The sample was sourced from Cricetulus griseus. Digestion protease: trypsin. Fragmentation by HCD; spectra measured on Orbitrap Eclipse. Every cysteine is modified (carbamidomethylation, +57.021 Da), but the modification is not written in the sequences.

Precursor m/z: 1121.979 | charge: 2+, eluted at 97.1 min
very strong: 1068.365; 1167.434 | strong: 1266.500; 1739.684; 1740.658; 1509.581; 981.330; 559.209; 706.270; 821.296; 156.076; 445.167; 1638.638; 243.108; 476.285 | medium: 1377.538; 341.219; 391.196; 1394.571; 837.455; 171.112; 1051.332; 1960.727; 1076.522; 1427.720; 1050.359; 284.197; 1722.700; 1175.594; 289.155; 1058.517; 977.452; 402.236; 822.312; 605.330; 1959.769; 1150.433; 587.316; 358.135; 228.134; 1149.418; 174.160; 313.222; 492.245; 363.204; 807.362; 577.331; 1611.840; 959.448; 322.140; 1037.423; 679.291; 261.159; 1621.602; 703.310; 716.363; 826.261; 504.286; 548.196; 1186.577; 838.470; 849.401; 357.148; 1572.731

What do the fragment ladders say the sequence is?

Neutral precursor mass: 2241.943 Da, from m/z 1121.979 at charge 2+.

y series | from C-terminus | start H2O + H+ (19.018):
y1 156.076: +137.058 = H
y2 243.108: +87.032 = S
y3 358.135: +115.027 = D
y4 445.167: +87.032 = S
y5 559.209: +114.042 = N
y6 706.270: +147.061 = F
y7 821.296: +115.026 = D
y8 981.330: +160.034 = C(+57.02)
y9 1068.365: +87.035 = S
y10 1167.434: +99.069 = V
y11 1266.500: +99.066 = V
y12 1394.571: +128.071 = Q
y13 1509.581: +115.010 = D
y14 1638.638: +129.057 = E
y15 1739.684: +101.046 = T
y17 1959.769: +220.085 = perhaps G + Y (order unknown)
Interval from the last y ion to the full peptide (MH+): 283.18 = a gap, not read here

b series, reading in from the N-terminus, initial value a proton (1.007):
b2 171.112: +170.105 = perhaps A + V, or G + L/I (order unknown)
b3 284.197: +113.085 = L/I
b4 341.219: +57.022 = G
b5 504.286: +163.067 = Y
b6 605.330: +101.044 = T
b8 849.401: +244.071 = perhaps D + E, or M(+15.99) + P (order unknown)
b9 977.452: +128.051 = Q
b10 1076.522: +99.070 = V
b11 1175.594: +99.072 = V

That gives [170.105 Da]LGYTEDQVVSCDFNSDSH; these steps do not settle the rest. L is written for L/I.

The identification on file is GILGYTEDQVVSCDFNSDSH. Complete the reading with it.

GI accounts for the 170.105 gap (calc. 170.106).
The peptide's calculated mass is 2241.948 Da.

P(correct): 0.99
Peak identities:
- y1, 156.076
- b2, 171.112
- internal-QV, 228.134
- y2, 243.108
- b3, 284.197
- a4, 313.222
- internal-GYT, 322.140
- b4, 341.219
- y3, 358.135
- y4, 445.167
- a5, 476.285
- b5, 504.286
- y5, 559.209
- a6, 577.331
- b6-H2O, 587.316
- b6, 605.330
- y6, 706.270
- b7-H2O, 716.363
- y7, 821.296
- b8, 849.401
- b9-H2O, 959.448
- b9, 977.452
- y8, 981.330
- y9-H2O, 1050.359
- y9-NH3, 1051.332
- b10-H2O, 1058.517
- y9, 1068.365
- b10, 1076.522
- y10-H2O, 1149.418
- y10, 1167.434
- b11, 1175.594
- y11, 1266.500
- y12-NH3, 1377.538
- y12, 1394.571
- y13, 1509.581
- y14-NH3, 1621.602
- y14, 1638.638
- y15, 1739.684
- y17, 1959.769